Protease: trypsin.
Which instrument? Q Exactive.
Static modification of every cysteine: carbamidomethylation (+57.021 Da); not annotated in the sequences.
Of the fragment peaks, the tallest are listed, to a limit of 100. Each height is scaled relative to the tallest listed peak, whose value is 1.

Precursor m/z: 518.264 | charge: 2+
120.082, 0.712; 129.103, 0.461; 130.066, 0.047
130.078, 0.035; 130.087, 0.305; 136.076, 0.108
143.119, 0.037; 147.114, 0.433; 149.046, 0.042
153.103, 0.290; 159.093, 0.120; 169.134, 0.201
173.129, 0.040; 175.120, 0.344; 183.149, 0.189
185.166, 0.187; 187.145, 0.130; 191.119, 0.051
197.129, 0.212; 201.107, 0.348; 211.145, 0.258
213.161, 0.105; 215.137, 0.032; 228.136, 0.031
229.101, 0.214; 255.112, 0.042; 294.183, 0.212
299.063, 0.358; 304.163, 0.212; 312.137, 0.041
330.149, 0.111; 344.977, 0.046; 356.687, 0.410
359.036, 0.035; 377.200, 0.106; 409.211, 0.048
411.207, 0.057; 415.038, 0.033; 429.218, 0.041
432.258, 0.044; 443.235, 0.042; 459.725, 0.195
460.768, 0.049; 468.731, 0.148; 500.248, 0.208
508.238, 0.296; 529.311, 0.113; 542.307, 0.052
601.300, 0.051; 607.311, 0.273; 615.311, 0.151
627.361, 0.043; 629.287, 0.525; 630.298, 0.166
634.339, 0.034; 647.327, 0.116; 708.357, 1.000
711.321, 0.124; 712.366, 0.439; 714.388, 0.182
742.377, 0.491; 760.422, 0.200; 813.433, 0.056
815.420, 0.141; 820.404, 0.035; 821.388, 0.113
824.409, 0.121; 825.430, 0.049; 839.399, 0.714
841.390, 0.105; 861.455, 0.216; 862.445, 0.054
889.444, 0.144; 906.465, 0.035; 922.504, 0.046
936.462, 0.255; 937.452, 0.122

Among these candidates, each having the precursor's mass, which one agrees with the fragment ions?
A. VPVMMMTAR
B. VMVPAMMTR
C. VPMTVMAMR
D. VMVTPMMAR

C - VPMTVMAMR. Series b and y, matched ions: 5 for A, 3 for B, 10 for C and 5 for D.

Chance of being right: 0.99
Ion assignments:
a2	169.134
y1	175.120
b2	197.129
y5 2+	304.163
PMT-H2O internal	312.137
PMT internal	330.149
y3	377.200
b4-H2O	411.207
b4	429.218
y8-H2O 2+	459.725
y8 2+	468.731
y4	508.238
y5	607.311
y6	708.357
b7-H2O	712.366
y7-H2O	821.388
y7	839.399
y8	936.462